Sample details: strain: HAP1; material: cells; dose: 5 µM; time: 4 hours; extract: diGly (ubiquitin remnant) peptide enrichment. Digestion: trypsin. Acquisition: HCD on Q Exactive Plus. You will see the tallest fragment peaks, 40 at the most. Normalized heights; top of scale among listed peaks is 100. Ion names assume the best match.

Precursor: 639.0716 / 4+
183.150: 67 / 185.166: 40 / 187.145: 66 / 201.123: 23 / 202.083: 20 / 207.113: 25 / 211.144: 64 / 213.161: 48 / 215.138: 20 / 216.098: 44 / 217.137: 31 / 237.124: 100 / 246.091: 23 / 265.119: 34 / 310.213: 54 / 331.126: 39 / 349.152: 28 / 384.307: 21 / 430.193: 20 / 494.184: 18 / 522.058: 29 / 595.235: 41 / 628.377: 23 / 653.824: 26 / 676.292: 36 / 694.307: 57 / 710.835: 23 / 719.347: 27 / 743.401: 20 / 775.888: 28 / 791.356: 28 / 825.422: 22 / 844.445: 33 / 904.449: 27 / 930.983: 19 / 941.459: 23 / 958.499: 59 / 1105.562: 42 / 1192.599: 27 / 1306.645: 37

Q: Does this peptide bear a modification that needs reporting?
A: Yes, specifically a SILAC label on K21 and a SILAC label on K22.

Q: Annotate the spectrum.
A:
y(3)	384.307
y(5)	628.377
y(6)	743.401
y(7)	844.445
y(8)	958.499
y(9)	1105.562
y(10)	1192.599
y(11)	1306.645
y(11)²⁺	653.824
y(12)²⁺	719.347
y(13)²⁺	775.888
y(14)²⁺	825.422
b(2)	265.119
b(5)	595.235
b(6)	694.307
b(7)	791.356
b(8)	904.449
y(8)-NH3	941.459
y(12)-NH3²⁺	710.835
b(6)-H2O	676.292
a(2)	237.124
int(PL-CO)	183.150
int(LV-CO)	185.166
int(NS)	202.083
int(PL)	211.144
int(LV)	213.161
int(NT)	216.098
int(MN)	246.091
int(VPL)	310.213
int(NTD)	331.126
int(NSF)	349.152
int(NTDV)	430.193

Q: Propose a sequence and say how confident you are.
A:
  TYNTDVPLVLMNSFNTDEDTK(+4)K(+4) [secure]

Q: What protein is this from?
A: UTP--glucose-1-phosphate uridylyltransferase (UGP2, Q16851), residues 152 to 173.